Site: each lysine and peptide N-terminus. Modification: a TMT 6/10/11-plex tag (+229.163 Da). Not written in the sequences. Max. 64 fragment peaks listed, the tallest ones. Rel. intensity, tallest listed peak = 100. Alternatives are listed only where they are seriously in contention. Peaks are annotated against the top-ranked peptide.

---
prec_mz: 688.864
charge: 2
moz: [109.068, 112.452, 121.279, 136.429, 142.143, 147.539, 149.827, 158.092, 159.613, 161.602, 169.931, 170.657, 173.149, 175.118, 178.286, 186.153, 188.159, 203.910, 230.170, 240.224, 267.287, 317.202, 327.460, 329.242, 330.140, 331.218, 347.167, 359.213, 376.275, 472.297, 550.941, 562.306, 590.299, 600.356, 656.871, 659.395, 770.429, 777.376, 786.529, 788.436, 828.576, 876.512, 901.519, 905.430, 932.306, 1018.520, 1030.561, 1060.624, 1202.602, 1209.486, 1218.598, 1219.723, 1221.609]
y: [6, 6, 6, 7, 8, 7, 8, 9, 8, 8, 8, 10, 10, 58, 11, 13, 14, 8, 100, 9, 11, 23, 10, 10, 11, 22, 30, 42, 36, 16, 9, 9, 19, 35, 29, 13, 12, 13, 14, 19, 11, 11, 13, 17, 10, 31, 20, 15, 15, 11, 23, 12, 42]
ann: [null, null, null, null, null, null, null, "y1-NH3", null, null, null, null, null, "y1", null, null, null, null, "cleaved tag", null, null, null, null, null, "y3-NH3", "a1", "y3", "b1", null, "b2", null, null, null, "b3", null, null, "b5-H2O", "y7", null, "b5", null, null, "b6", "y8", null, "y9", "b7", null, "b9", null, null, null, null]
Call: EIQSTLEGDR
Assignment confidence: 0.99
Chemical formula: C54[13C]4H98N15[15N]O22
Monoisotopic mass: 1375.7146 Da
Backbone bonds with an ion: 7 of 9
Measured neutral mass: 1375.713 Da
Order not fixed by the main ion series: S4-T5, G8-D9

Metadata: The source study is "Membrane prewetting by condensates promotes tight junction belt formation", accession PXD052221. The sample derives from Canis lupus familiaris. The sample: strain: MDCK-II. Protease: trypsin. Mass spectrometer used: Orbitrap Fusion Lumos.